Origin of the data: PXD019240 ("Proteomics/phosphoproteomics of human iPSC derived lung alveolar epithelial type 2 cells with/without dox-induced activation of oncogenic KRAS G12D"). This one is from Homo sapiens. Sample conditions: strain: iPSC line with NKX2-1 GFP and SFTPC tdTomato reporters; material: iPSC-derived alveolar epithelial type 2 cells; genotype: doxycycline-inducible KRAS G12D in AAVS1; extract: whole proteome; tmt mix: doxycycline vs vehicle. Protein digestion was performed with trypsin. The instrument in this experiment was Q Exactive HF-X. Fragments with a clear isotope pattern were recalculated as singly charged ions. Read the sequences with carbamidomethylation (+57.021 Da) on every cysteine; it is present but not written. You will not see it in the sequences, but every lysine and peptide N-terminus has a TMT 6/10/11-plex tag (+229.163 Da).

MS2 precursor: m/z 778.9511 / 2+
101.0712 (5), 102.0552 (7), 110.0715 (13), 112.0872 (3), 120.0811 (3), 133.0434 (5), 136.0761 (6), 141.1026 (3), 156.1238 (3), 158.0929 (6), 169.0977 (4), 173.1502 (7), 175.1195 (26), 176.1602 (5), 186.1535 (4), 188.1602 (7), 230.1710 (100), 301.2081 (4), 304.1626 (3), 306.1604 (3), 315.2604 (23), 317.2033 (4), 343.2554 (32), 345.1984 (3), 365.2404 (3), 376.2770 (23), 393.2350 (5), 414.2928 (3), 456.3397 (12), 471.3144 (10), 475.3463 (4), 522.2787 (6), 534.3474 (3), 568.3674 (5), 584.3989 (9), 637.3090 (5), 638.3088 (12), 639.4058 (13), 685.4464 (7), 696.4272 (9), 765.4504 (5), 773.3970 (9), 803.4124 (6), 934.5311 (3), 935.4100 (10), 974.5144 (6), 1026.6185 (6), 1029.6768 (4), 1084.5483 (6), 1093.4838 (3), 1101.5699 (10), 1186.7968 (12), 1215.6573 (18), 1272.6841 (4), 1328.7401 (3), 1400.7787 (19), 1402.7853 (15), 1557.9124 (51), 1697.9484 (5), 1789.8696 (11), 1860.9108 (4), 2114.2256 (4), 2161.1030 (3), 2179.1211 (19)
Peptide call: IIQTVGGGAVQER (0.99)
Mods: only the fixed ones; Theoretical neutral mass: 1555.8885 Da; Precursor mass error: -0.5 ppm; Intensity explained: 41%; Taxon: Homo sapiens; Measured neutral mass: 1555.888 Da; Order not shown by the fragments: G6-A9, V10-Q11
Fragment matches:
y1 175.1195
y2 304.1626
y8 773.3970
y11 1101.5699
b1 343.2554
b2 456.3397
b3 584.3989
b4 685.4464
b9 1026.6185
y1-NH3 158.0929
y11-NH3 1084.5483
a1 315.2604
Imm-Q 101.0712
Imm-E 102.0552
Imm-R-NH3 112.0872
tag ion 230.1710